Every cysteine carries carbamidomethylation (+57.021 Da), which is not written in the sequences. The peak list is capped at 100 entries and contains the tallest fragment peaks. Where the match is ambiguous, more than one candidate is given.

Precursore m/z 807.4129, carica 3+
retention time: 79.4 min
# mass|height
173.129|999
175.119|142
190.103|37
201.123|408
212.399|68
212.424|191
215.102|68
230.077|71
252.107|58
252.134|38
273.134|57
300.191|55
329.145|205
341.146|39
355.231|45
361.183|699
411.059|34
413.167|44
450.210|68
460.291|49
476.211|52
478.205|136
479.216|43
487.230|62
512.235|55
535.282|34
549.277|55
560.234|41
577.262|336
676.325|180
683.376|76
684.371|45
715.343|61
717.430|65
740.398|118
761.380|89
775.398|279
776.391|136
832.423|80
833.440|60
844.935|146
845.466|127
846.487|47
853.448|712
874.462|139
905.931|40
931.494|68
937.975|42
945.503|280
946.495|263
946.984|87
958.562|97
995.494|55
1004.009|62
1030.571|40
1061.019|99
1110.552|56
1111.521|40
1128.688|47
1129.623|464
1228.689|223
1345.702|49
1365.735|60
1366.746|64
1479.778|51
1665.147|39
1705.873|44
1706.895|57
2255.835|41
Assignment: SIVDNWPENHVK[+56.0262]AVVVTDGER
Match probability: 90%
Cleavages seen: 16 of 20 | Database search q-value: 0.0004
Identified fragments: a_2 = 173.13; y_1 = 175.12; b_2 = 201.12; int. VD = 215.10; int. DN = 230.08; int. NH = 252.11; b_3 = 300.19; int. VDN = 329.15; int. PEN = 341.15; int. VK[+56.0262]A = 355.23; y_3 = 361.18; y_4 = 476.21; int. PENH = 478.21; b_5-NH3 = 512.24; y_5-NH3 = 560.23; y_5 = 577.26; y_6 = 676.33; y_12++ = 683.38; b_6 = 715.34; y_13++ = 740.40; y_7 = 775.40; y_15-NH3++ = 844.94; y_15++ = 853.45; y_8 = 874.46; y_16-NH3++ = 937.98; y_9 = 945.50; y_16++ = 946.50; y_18++ = 1061.02; y_19++ = 1110.55; y_10 = 1129.62; y_11 = 1228.69; y_12 = 1365.74; y_12 13C = 1366.75; y_13 = 1479.78; y_15 = 1705.87

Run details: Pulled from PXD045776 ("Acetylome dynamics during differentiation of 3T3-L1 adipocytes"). The sample under study is from Mus musculus. Experimental condition: strain: 3T3-L1; material: differentiating adipocyte cells; extract: acetyl-lysine peptide immunoaffinity enrichment. Enzymatic digestion was performed using trypsin. For these measurements the instrument was Q Exactive HF.